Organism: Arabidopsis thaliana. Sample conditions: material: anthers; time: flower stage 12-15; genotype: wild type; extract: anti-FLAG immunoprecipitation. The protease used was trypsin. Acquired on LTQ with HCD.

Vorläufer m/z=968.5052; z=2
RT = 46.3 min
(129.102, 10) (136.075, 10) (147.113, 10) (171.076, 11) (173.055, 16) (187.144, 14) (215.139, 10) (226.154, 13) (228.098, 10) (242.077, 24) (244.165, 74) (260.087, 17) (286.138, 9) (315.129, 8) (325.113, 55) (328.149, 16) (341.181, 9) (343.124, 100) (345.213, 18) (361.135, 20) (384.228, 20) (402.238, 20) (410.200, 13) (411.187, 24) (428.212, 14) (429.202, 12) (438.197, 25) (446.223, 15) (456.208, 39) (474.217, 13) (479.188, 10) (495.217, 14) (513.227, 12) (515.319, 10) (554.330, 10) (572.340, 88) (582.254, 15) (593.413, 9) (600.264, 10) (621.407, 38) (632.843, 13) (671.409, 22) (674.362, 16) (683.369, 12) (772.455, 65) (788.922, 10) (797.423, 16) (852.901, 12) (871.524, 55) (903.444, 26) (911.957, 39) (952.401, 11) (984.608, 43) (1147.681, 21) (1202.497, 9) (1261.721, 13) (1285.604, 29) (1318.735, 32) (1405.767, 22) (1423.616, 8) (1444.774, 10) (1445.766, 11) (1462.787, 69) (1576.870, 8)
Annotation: 147.113 -> y1 +K; 244.165 -> y2 +P; 345.213 -> y3 +T; 402.238 -> y4 +G; 515.319 -> y5 +L; 572.340 -> y6 +G; 671.409 -> y7 +V; 772.455 -> y8 +T; 871.524 -> y9 +V; 984.608 -> y10 +I; 1147.681 -> y11 +Y; 1261.721 -> y12 +N; 1318.735 -> y13 +G; 1405.767 -> y14 +S; 1462.787 -> y15 +G; 173.055 -> b2 +DG; 260.087 -> b3 +S; 361.135 -> b4 +T; 474.217 -> b5 +L; 952.401 -> b10; 129.102 -> y1-18; 226.154 -> y2-18; 384.228 -> y4-18; 554.330 -> y6-18; 1444.774 -> y15-18; 1445.766 -> y15-17; 242.077 -> b3-18; 343.124 -> b4-18; 456.208 -> b5-18; 513.227 -> b6-18; 600.264 -> b7-18; 446.223 -> a5; 187.144 -> int. TL-28; 215.139 -> int. TL; 136.075 -> imm. Y
Top hit: DGSTLGSGNYIVTVGLGTPK
Confidence: very strong, 99%
Molecular formula: C84H138N22O30; Precursor error: +0.5 ppm; Bond coverage: 18 of 19; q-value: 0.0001; Neutral mass: 1934.996 Da; Order not shown by the fragments: D1-G2